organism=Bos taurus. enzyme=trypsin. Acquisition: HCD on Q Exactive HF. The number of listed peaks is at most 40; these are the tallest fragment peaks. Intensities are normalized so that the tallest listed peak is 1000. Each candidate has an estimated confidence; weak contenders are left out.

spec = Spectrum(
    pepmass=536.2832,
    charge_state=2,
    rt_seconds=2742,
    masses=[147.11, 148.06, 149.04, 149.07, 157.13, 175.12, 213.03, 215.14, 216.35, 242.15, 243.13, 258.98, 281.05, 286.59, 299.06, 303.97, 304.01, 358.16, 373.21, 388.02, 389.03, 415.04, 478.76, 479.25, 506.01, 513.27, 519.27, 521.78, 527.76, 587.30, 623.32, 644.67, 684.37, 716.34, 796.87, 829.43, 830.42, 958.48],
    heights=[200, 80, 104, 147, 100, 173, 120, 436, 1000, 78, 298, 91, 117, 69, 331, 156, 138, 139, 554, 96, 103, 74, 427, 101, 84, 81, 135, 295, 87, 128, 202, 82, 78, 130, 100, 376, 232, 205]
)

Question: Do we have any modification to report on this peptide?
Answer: No, none to report.

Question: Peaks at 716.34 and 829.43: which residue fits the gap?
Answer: The gap amounts to 113.09; the matching residue is leucine or isoleucine (L/I) at residue mass 113.08.

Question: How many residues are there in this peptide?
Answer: The peptide has 9 residues.

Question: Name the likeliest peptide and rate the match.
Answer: IELEDVPEK (confidence 99%)

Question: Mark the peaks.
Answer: {"y1": 147.11, "a2": 215.14, "b2": 243.13, "int(LED)": 358.16, "y3": 373.21, "y5": 587.30, "y6": 716.34, "y7": 829.43, "y8": 958.48}

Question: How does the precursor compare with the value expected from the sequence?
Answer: The error is +2.1 ppm, given a calculated m/z of 536.2821.

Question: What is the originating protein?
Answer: mRNA cap guanine-N(7) methyltransferase (RNMT, A6H761), residues 129 to 137.

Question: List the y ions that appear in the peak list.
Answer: y1, y3, y5, y6, y7 and y8.

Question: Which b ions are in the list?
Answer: b2.